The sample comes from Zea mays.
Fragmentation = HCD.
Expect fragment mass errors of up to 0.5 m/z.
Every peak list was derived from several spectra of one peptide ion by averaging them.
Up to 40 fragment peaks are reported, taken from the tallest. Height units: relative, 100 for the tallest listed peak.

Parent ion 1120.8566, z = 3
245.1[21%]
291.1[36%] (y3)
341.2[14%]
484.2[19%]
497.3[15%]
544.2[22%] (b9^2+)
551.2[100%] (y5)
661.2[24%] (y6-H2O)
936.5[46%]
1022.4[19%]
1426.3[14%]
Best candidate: MSNYDTDIFM(+15.99)PIFDAIHQLAGDGIQPYSGK
Match probability: 0.40
Alternatives: M(+15.99)SNYDTDIFMPIFDAIHQLAGDGIQPYSGK, probability 0.20